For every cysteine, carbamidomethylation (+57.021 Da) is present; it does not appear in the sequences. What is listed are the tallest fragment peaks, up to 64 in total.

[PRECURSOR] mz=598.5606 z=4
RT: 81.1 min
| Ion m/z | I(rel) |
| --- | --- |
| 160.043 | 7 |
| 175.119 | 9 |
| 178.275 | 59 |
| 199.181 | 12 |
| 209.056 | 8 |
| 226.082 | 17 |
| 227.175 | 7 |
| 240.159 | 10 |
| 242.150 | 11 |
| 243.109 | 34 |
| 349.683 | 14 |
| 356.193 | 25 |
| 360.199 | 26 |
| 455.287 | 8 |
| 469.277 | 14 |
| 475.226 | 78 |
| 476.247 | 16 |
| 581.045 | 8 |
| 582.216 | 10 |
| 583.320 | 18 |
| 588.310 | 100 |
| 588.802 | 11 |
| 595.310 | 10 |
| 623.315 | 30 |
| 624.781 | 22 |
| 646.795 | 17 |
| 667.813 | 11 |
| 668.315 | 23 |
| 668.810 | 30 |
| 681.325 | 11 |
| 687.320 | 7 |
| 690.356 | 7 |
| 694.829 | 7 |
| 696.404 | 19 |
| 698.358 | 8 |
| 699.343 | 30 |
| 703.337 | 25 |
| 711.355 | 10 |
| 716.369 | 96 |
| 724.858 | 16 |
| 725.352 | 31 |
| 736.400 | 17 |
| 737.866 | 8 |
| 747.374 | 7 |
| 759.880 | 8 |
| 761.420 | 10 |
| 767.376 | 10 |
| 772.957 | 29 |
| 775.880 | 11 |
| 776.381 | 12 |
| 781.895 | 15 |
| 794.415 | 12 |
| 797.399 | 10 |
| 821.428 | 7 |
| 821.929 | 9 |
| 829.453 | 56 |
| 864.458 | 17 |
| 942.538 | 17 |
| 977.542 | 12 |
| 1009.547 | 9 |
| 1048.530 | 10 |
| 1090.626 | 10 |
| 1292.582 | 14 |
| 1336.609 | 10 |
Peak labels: y(5) 588.31, y(6) 716.37, y(4) 475.23, y(7) 829.45, b(2) 243.11, y(6)-NH3 699.34, y(3) 360.20, b(3) 356.19, b(6) 696.40, b(5) 583.32, b(2)-NH3 226.08, y(8) 942.54, b(4) 469.28, y(6)-H2O++ 349.68, int(IL-CO) 199.18, int(QI) 242.15, b(12) 1336.61, y(1) 175.12, y(6)-H2O 698.36, y(13)++ 747.37, int(IL) 227.18
Best hit: NQILNLTTDNANILLQIDNAR, carrying an aluminium ion in place of three protons (+23.958 Da) at an undetermined site
ID confidence: 0.90
Source protein: Keratin, type I cytoskeletal 10 (KRT10, P13645) | Position in protein: 208-228 | Organism: Homo sapiens | Neutral mass: 2390.213 Da

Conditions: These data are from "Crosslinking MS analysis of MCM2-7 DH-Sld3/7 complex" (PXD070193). The sample under study is from Saccharomyces cerevisiae. Sample conditions: run type: fraction series; material: purified MCM2-7 double hexamer-Sld3/Sld7 protein complex; treatment: BS3 crosslinking; dose: 5 mM BS3; extract: tryptic peptides, size exclusion enriched crosslinked peptides; fraction: SEC fraction 8. The proteins underwent trypsin digestion. Data acquired on Orbitrap Fusion Lumos.